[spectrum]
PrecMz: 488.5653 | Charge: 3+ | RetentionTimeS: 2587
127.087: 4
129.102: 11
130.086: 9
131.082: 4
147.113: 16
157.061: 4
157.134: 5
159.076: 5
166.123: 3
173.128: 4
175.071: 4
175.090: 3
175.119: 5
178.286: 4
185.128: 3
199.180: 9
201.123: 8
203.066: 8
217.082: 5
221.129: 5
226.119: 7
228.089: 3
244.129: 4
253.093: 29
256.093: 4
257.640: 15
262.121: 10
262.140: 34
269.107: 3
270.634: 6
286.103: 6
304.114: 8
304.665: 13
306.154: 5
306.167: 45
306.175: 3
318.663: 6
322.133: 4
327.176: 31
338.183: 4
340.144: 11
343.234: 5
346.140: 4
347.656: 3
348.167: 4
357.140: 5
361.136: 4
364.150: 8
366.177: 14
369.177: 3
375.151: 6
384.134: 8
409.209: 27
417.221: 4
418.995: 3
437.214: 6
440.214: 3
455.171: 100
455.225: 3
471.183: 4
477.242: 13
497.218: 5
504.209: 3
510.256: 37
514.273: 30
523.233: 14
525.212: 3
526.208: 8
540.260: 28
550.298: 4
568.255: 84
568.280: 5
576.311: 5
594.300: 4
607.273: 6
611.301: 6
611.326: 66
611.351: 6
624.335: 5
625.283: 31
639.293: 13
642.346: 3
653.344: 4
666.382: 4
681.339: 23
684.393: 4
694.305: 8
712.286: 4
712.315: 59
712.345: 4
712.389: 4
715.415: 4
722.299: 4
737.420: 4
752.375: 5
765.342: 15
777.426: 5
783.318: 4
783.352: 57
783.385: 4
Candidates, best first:
  AMHDIIASDTFDK - 99%
Formula: C63H98N16O22S
Calculated monoisotopic mass: 1462.6762 Da
Share of listed intensity explained: 60%
Backbone bonds with an ion: 10 of 12
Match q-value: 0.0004
Protein's organism: Escherichia coli
Annotation: 129.102 -> y1-H2O | 130.086 -> y1-NH3 | 131.082 -> int AS-CO | 147.113 -> y1 | 157.134 -> int IA-CO | 159.076 -> int AS | 175.071 -> int SD-CO | 175.090 -> a2 | 185.128 -> int IA | 203.066 -> int SD | 217.082 -> int DT | 228.089 -> b4 2+ | 244.129 -> y2-H2O | 253.093 -> int HD | 262.140 -> y2 | 269.107 -> int MH | 286.103 -> int SDT-H2O | 304.114 -> int SDT | 322.133 -> b3-H2O | 340.144 -> b3 | 346.140 -> int DTF-H2O | 347.656 -> y6-H2O 2+ | 364.150 -> int DTF | 366.177 -> int HDI | 375.151 -> int ASDT | 384.134 -> int MHD | 409.209 -> y3 | 455.171 -> b4 | 497.218 -> int MHDI | 510.256 -> y4 | 540.260 -> a5 | 568.255 -> b5 | 607.273 -> y5-H2O | 625.283 -> y5 | 653.344 -> a6 | 681.339 -> b6 | 694.305 -> y6-H2O | 712.315 -> y6 | 752.375 -> b7 | 765.342 -> y7-H2O | 783.352 -> y7
Looks chimeric with: LIEGTVAAVPPQGGR (3+), giving 175.119 -> y1 | 417.221 -> y4 | 514.273 -> y5 | 611.326 -> y6 | 684.393 -> b7

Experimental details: The sample under study is from Escherichia coli. Recorded for this sample: run type: fraction series; strain: K12; material: affinity pull-down eluate from cell lysate; genotype: SPA-tagged nusG; treatment: anti-FLAG pull-down, bait NusG; extract: sulfo-SDA crosslinked tryptic peptides, peptide size exclusion fraction; fraction: SEC fraction 10. Protease for the digest: trypsin. Mass spectrometer used: Orbitrap Fusion Lumos.